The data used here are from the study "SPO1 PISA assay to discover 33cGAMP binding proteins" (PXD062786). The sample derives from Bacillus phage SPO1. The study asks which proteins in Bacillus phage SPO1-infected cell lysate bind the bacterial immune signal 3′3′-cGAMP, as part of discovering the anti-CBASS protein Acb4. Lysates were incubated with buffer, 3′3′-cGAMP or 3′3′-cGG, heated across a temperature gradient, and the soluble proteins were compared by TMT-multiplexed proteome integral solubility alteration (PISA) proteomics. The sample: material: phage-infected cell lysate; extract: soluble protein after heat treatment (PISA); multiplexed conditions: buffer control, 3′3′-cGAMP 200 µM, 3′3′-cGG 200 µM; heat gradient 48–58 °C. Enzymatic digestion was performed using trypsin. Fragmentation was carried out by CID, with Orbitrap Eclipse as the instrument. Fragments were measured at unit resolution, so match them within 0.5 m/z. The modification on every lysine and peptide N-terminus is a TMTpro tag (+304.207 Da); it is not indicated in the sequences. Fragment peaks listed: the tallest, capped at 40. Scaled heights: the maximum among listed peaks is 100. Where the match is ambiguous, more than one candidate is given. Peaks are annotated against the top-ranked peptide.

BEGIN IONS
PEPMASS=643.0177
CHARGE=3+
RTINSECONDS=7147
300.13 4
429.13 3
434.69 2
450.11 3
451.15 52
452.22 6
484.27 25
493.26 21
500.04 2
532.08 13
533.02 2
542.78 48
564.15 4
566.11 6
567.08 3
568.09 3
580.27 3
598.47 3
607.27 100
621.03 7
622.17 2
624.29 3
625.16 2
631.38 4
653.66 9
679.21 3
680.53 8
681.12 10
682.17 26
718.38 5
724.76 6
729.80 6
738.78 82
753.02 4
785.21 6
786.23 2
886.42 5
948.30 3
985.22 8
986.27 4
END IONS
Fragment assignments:
y1 451.15
y1 iso1 452.22
b2 532.08
b2 iso1 533.02
y2 564.15
b8^2+ 653.66
b9^2+ 682.17
b10^2+ 738.78
b5 948.30
Top hit: NLWTENDEGIK
Probability correct: 90%
Modified residues: only the fixed ones
Precursor mass error: -1.6 ppm
Matched intensity: 39%
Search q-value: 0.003
Observed mass: 1926.031 Da
Order not shown by the fragments: N1-L2, W3-E5, N6-E8